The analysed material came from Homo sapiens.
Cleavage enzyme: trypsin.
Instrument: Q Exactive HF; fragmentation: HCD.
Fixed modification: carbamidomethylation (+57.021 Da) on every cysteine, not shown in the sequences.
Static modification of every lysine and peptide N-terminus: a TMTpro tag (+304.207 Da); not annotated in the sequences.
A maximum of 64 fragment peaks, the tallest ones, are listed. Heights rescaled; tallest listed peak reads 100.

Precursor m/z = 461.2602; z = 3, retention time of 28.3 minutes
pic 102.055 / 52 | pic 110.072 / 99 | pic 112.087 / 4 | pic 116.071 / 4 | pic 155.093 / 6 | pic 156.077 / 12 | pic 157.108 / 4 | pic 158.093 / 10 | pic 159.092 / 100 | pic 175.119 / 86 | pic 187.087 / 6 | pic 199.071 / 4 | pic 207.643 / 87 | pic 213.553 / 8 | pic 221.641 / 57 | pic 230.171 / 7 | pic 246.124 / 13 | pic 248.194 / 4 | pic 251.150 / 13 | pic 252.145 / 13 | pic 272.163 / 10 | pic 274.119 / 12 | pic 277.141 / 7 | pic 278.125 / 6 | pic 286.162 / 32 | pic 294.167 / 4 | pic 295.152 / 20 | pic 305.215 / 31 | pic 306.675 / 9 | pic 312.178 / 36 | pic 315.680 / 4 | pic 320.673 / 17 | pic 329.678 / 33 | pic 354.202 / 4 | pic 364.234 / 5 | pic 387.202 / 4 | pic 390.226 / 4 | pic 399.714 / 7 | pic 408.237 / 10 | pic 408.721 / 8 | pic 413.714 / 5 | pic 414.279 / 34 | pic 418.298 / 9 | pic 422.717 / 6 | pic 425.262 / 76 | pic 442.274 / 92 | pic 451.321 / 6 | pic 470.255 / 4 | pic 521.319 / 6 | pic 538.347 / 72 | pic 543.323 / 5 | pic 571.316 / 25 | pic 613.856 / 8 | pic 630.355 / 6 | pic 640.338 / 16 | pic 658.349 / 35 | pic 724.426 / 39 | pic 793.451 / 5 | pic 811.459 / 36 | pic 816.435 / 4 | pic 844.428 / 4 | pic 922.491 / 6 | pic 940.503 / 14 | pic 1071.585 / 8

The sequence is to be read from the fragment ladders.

Precursor m/z 461.2602, charge 3+, neutral mass 1380.759 Da.

y-ion ladder, read starting at the C-terminus, from H2O plus a proton (19.018):
y1 175.119: +156.101 = R
y2 312.178: +137.059 = H
y3 425.262: +113.084 = L/I
y4 538.347: +113.085 = L/I
y5 724.426: +186.079 = W
y6 811.459: +87.033 = S
y7 940.503: +129.044 = E
Delta mass, final y ion to intact peptide (MH+): 441.26 = H with the terminal +304.21

b ladder, starting at 1.007 for a proton, read from the N-terminus:
b1 442.274: +441.267 = H with the terminal +304.21
b2 571.316: +129.042 = E
b3 658.349: +87.033 = S
b4 844.428: +186.079 = W

With a calculated mass of 1380.759 Da, HESWLLHR is the matched peptide. Caveat: nothing in these steps tells L from I.

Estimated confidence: high
Peaks accounted for:
- E immonium, 102.055
- H immonium, 110.072
- R-NH3 immonium, 112.087
- y1-H2O, 157.108
- y1-NH3, 158.093
- W immonium, 159.092
- y1, 175.119
- b1^2, 221.641
- SW-CO internal, 246.124
- LH internal, 251.150
- SW internal, 274.119
- b2^2, 286.162
- y2-H2O, 294.167
- y2-NH3, 295.152
- cleaved tag, 305.215
- y2, 312.178
- b3-H2O^2, 320.673
- b3^2, 329.678
- y5-NH3^2, 354.202
- LLH internal, 364.234
- SWL internal, 387.202
- y3-NH3, 408.237
- b4-H2O^2, 413.714
- a1, 414.279
- b4^2, 422.717
- y3, 425.262
- b1, 442.274
- b5-H2O^2, 470.255
- y4-NH3, 521.319
- y4, 538.347
- a2, 543.323
- b2, 571.316
- a3, 630.355
- b3-H2O, 640.338
- b3, 658.349
- y5, 724.426
- y6-H2O, 793.451
- y6, 811.459
- a4, 816.435
- b4, 844.428
- y7-H2O, 922.491
- y7, 940.503